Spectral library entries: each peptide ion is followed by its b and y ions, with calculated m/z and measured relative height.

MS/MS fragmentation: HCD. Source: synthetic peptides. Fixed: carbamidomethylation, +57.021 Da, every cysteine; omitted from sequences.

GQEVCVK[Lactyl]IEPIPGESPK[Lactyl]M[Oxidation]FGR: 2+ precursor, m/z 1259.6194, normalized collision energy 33
175.119 34 y1
186.087 36 b2
315.130 43 b3
414.198 30 b4
823.413 28 y6
823.416 28 y14 2+
910.445 28 y7
1193.562 100 y10
1403.699 77 y12
1532.741 53 y13
1645.825 26 y14
1845.942 27 y15

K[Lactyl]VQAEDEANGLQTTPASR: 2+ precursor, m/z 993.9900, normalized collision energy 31
175.119 17 y1
262.151 5 y2
300.192 31 b2
333.188 2 y3
428.250 24 b3
430.241 100 y4
499.287 11 b4
531.289 18 y5
558.294 1 y11 2+
628.330 9 b5
632.336 25 y6
743.357 15 b6
760.395 28 y7
780.368 1 y15 2+
872.400 5 b7
873.479 8 y8
893.932 1 y17 2+
930.500 30 y9
1044.543 26 y10
1057.480 1 b9
1114.501 3 b10
1115.580 32 y11
1227.585 4 b11
1244.623 7 y12
1355.644 2 b12
1359.650 26 y13
1456.691 2 b13
1488.693 14 y14
1557.739 1 b14
1559.730 23 y15
1654.792 2 b15
1687.788 7 y16
1786.857 1 y17

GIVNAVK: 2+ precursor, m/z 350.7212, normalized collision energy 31
147.113 51 y1
171.113 69 b2
216.134 1 y4 2+
246.181 9 y2
265.668 2 y5 2+
270.181 6 b3
317.218 8 y3
322.211 1 y6 2+
384.224 7 b4
431.261 21 y4
455.261 2 b5
530.330 100 y5
554.330 1 b6
643.414 1 y6

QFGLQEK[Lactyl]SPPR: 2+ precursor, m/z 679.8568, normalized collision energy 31
175.119 100 y1
272.172 37 y2
276.134 39 b2
333.156 14 b3
369.224 68 y3
452.232 12 b7 2+
456.257 69 y4
542.293 1 y9 2+
544.275 4 b9 2+
574.298 6 b5
656.373 59 y5
785.415 46 y6
903.457 5 b7
913.474 51 y7
1026.558 13 y8
1083.579 34 y9
1184.595 2 b10
1230.648 13 y10

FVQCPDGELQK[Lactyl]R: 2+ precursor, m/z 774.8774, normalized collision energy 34
175.119 20 y1
247.144 12 b2
375.203 15 b3
375.235 6 y2
503.294 5 y3
507.764 11 y8 2+
587.780 4 y9 2+
616.378 11 y4
802.442 31 y6
917.469 11 y7
1014.521 100 y8

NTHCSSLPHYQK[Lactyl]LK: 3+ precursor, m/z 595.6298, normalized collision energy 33
147.113 40 y1
216.098 14 b2
260.197 17 y2
353.157 18 b3
444.751 32 y6 2+
460.313 23 y3
493.277 90 y7 2+
549.819 4 y8 2+
588.372 29 y4
593.335 5 y9 2+
636.851 27 y10 2+
751.435 100 y5
888.494 48 y6
985.547 99 y7
1098.631 3 y8
1185.663 6 y9
1272.695 14 y10

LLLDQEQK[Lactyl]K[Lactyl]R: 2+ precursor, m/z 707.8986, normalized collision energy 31
175.119 66 y1
227.175 100 b2
340.259 5 b3
375.235 17 y2
455.286 7 b4
480.759 5 y6 2+
575.351 29 y3
594.815 10 y8 2+
620.843 4 b9 2+
651.357 1 y9 2+
703.410 23 y4
712.388 2 b6
832.452 23 y5
840.446 2 b7
960.511 34 y6
1075.538 76 y7
1188.622 33 y8
1240.678 4 b9
1301.706 6 y9

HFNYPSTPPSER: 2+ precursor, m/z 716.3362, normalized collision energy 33
175.119 19 y1
285.135 64 b2
399.178 21 b3
435.719 3 y8 2+
562.241 25 b4
585.299 21 y5
686.347 5 y6
773.379 8 y7
870.432 100 y8
1033.495 31 y9
1147.538 86 y10
1294.606 34 y11

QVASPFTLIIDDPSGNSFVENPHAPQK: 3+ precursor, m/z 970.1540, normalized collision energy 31
147.113 19 y1
228.134 57 b2
275.171 18 y2
299.171 17 b3
339.190 9 y6 2+
372.224 100 y3
386.203 4 b4
443.261 22 y4
483.256 7 b5
510.267 2 y9 2+
580.320 10 y5
627.317 9 y11 2+
677.373 57 y6
712.849 8 y13 2+
731.372 5 b7
756.365 11 y14 2+
791.416 9 y7
804.892 10 y15 2+
844.456 2 b8
862.405 9 y16 2+
919.919 6 y17 2+
920.458 15 y8
1070.625 2 b10
1253.627 18 y11
1262.129 7 y23 2+
1367.670 7 y12
1381.675 6 b26 2+
1424.692 8 y13
1484.763 2 b14
1608.776 24 y15
1723.803 4 y16
1838.830 2 y17

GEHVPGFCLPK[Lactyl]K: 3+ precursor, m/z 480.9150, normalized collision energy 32
147.113 16 y1
187.071 1 b2
222.644 7 y3 2+
260.629 1 b5 2+
279.186 1 y4 2+
324.130 16 b3
347.229 14 y2
362.674 8 b7 2+
423.199 27 b4
432.736 1 y6 2+
442.690 1 b8 2+
444.282 100 y3
461.247 1 y7 2+
509.773 30 y8 2+
520.251 1 b5
547.758 1 b10 2+
557.366 20 y4
577.273 9 b6
627.837 1 y10 2+
647.816 25 b11 2+
717.396 1 y5
724.341 11 b7
864.465 1 y6
921.486 1 y7

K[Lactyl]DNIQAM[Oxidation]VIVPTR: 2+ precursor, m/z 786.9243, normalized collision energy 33
175.119 20 y1
276.167 2 y2
316.150 28 b2
373.219 100 y3
430.193 52 b3
472.288 36 y4
543.277 21 b4
585.372 19 y5
671.336 5 b5
684.440 14 y6
742.373 4 b6
831.476 11 y7
889.408 3 b7
902.513 27 y8
988.477 4 b8
1030.571 42 y9
1101.561 2 b9
1143.655 8 y10
1257.698 8 y11
1372.725 5 y12